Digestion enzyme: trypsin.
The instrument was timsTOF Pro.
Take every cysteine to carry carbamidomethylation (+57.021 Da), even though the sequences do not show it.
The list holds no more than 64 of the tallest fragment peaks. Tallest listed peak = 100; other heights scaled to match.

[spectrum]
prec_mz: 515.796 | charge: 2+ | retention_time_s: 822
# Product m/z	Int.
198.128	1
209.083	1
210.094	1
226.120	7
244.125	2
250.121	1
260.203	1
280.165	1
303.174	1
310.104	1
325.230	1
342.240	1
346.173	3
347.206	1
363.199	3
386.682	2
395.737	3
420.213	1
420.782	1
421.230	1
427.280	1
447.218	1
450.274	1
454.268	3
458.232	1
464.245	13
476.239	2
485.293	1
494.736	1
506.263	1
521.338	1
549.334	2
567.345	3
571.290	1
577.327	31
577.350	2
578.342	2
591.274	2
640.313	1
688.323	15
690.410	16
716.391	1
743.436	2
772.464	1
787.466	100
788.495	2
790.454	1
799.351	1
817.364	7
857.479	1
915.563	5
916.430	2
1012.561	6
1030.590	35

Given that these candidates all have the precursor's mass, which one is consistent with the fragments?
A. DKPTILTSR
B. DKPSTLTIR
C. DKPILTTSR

C, that is, DKPILTTSR. Matched ions (b and y): 5 for A, 4 for B and 9 for C.

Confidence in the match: 0.99
What each peak is: 226.12 b(2)-H2O | 244.13 b(2) | 280.17 y(5)-H2O++ | 346.17 y(3)-NH3 | 363.20 y(3) | 447.22 y(4)-NH3 | 454.27 b(4) | 464.25 y(4) | 549.33 b(5)-H2O | 567.35 b(5) | 577.33 y(5) | 690.41 y(6) | 787.47 y(7) | 915.56 y(8) | 1030.59 precursor
Probably co-isolated: IVEPDETAR (2+), giving 347.21 y(3) | 591.27 y(5) | 688.32 y(6) | 817.36 y(7) | 916.43 y(8)